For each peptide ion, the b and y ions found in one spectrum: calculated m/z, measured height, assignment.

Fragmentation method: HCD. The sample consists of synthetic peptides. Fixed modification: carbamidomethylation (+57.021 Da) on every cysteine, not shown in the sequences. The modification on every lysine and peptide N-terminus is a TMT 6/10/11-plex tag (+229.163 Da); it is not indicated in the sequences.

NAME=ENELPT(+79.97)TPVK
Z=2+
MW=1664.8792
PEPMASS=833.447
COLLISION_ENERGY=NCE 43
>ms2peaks
359.213 360 <b1>; 376.276 540 <y1>; 473.256 380 <b2>; 475.344 60 <y2>
572.397 450 <y3>; 602.298 1000 <b3>; 673.445 80 <y4>; 715.382 280 <b4>
812.435 10 <b5>
//

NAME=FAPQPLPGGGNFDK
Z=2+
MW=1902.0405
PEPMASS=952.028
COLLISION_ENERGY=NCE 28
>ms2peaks
376.276 580 <y1>; 377.239 300 <b1>; 448.276 1000 <b2>; 491.303 40 <y2>
510.769 140 <y8²⁺>; 545.328 50 <b3>; 615.838 130 <y10²⁺>; 638.371 40 <y3>
673.387 530 <b4>; 728.393 360 <y12²⁺>; 763.912 310 <y13²⁺>; 770.440 30 <b5>
809.435 50 <y5>; 866.457 30 <y6>; 883.524 620 <b6>; 923.478 60 <y7>
1020.531 920 <y8>; 1037.598 40 <b8>; 1133.615 40 <y9>; 1230.668 630 <y10>
1412.752 30 <b12>; 1455.779 620 <y12>; 1526.816 150 <y13>; 1527.779 240 <b13>
//

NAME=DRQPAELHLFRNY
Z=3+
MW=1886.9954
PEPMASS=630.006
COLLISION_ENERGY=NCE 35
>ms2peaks
182.081 20 <y1>; 251.153 70 <b2²⁺>; 315.182 30 <b3²⁺>; 345.197 40 <b1>
399.227 20 <b5²⁺>; 425.222 30 <y6²⁺>; 463.748 90 <b6²⁺>; 501.298 20 <b2>
520.290 50 <b7²⁺>; 588.820 110 <b8²⁺>; 599.294 50 <y4>; 629.357 130 <b3>
630.330 1000 <y10²⁺>; 645.362 20 <b9²⁺>; 712.378 60 <y5>; 718.896 20 <b10²⁺>
772.410 20 <y12²⁺>; 849.437 40 <y6>; 926.489 30 <b6>; 962.521 20 <y7>
1039.573 20 <b7>; 1259.653 20 <y10>
//

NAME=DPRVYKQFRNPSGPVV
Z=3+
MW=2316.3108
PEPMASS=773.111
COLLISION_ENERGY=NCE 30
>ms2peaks
314.207 21 <y3>; 345.197 1000 <b1>; 555.314 43 <y6>; 860.483 21 <b5>
987.068 788 <y15²⁺>
//

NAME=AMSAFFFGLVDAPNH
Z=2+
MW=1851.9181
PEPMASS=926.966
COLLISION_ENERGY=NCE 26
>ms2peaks
156.077 560 <y1>; 270.120 70 <y2>; 301.207 120 <b1>; 367.172 1000 <y3>
432.248 90 <b2>; 438.210 600 <y4>; 519.280 80 <b3>; 553.237 230 <y5>
590.317 90 <b4>; 652.305 60 <y6>; 737.385 90 <b5>; 822.410 60 <y8>
884.454 130 <b6>; 1031.522 120 <b7>; 1088.544 130 <b8>; 1201.628 190 <b9>
1300.696 150 <b10>; 1415.723 550 <b11>; 1486.760 530 <b12>; 1697.856 70 <b14>
//

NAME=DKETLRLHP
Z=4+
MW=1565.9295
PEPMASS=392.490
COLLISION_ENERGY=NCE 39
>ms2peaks
116.071 1000 <y1>; 345.197 130 <b1>; 351.731 110 <b2²⁺>; 401.248 600 <b6³⁺>
416.252 210 <b3²⁺>; 438.943 80 <b7³⁺>; 466.776 250 <b4²⁺>; 484.629 60 <b8³⁺>
522.315 30 <y4>; 523.318 210 <b5²⁺>; 601.369 20 <b6²⁺>; 635.399 110 <y5>
657.911 40 <b7²⁺>
//